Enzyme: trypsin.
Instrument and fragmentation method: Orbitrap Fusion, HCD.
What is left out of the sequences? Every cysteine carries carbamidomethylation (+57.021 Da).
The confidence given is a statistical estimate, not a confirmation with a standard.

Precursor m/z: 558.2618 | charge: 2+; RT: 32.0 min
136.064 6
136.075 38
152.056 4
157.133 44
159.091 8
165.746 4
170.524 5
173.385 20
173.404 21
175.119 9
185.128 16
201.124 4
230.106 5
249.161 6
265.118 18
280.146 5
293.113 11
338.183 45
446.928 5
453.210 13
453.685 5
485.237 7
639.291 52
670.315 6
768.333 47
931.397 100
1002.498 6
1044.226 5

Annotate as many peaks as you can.
y1 +R 175.12
y2 +Y 338.18
y3 +D 453.21
y4 +W 639.29
y5 +E 768.33
y6 +Y 931.40
b2 +AL 185.13
a2 157.13
int YE-CO 265.12
int YE 293.11
imm. Y 136.08
imm. W 159.09

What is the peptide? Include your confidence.
ALYEWDYR
P(correct): 0.99
Lower-ranked matches: n/a

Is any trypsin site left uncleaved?
There are none.

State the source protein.
Replication factor C large subunit (FEAC_00500, A0A0D8FXW2), residues 77 to 84.